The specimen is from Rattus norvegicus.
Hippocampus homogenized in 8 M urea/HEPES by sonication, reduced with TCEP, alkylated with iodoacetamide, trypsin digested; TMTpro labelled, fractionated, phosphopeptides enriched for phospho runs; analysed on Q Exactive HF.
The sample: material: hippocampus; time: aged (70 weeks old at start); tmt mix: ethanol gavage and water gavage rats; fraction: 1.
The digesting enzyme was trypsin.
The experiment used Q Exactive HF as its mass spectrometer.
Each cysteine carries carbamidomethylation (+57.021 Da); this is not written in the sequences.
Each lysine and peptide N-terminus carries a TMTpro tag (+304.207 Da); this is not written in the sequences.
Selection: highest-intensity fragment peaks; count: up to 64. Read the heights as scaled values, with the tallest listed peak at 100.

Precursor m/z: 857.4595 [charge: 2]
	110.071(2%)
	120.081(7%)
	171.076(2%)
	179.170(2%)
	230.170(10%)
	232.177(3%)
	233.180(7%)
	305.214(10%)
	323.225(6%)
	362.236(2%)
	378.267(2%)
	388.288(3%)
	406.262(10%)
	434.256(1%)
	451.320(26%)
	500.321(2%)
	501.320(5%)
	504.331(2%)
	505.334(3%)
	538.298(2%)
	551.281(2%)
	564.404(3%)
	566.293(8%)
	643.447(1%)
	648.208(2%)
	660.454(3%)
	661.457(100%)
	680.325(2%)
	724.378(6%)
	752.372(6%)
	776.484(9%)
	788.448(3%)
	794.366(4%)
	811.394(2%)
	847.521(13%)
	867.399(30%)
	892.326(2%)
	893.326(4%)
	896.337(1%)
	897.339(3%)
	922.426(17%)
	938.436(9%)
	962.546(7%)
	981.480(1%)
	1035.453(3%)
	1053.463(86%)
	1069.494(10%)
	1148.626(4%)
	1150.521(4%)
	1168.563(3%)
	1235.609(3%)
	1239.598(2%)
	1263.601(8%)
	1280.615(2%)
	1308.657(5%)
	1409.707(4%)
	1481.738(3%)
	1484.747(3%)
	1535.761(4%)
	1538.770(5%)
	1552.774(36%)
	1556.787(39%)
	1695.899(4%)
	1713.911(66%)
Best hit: TCWDADPLK
Match confidence: high, 99%
Chemical formula: C64[13C]14H122N14[15N]4O22S; Calculated monoisotopic mass: 1712.9053 Da; Precursor mass error: -0.5 ppm; Bond coverage: 8 of 8; Source protein: Mast/stem cell growth factor receptor (Kit, Q63116); Residues: 906-914; Species: Rattus norvegicus; Precursor neutral mass: 1712.904 Da
Matched peaks:
	110.071(2%) <n/a>
	120.081(7%) <n/a>
	171.076(2%) <n/a>
	179.170(2%) <n/a>
	230.170(10%) <n/a>
	232.177(3%) <n/a>
	233.180(7%) <n/a>
	305.214(10%) <whole tag>
	323.225(6%) <n/a>
	362.236(2%) <n/a>
	378.267(2%) <a1>
	388.288(3%) <n/a>
	406.262(10%) <b1>
	434.256(1%) <n/a>
	451.320(26%) <y1>
	500.321(2%) <n/a>
	501.320(5%) <n/a>
	504.331(2%) <n/a>
	505.334(3%) <n/a>
	538.298(2%) <a2>
	551.281(2%) <n/a>
	564.404(3%) <y2>
	566.293(8%) <b2>
	643.447(1%) <y3-H2O>
	648.208(2%) <n/a>
	660.454(3%) <n/a>
	661.457(100%) <y3>
	680.325(2%) <n/a>
	724.378(6%) <a3>
	752.372(6%) <b3>
	776.484(9%) <y4>
	788.448(3%) <n/a>
	794.366(4%) <n/a>
	811.394(2%) <n/a>
	847.521(13%) <y5>
	867.399(30%) <b4>
	892.326(2%) <n/a>
	893.326(4%) <n/a>
	896.337(1%) <n/a>
	897.339(3%) <n/a>
	922.426(17%) <n/a>
	938.436(9%) <b5>
	962.546(7%) <y6>
	981.480(1%) <n/a>
	1035.453(3%) <b6-H2O>
	1053.463(86%) <b6>
	1069.494(10%) <n/a>
	1148.626(4%) <y7>
	1150.521(4%) <b7>
	1168.563(3%) <n/a>
	1235.609(3%) <a8>
	1239.598(2%) <n/a>
	1263.601(8%) <b8>
	1280.615(2%) <n/a>
	1308.657(5%) <y8>
	1409.707(4%) <n/a>
	1481.738(3%) <n/a>
	1484.747(3%) <n/a>
	1535.761(4%) <n/a>
	1538.770(5%) <n/a>
	1552.774(36%) <n/a>
	1556.787(39%) <n/a>
	1695.899(4%) <n/a>
	1713.911(66%) <prec>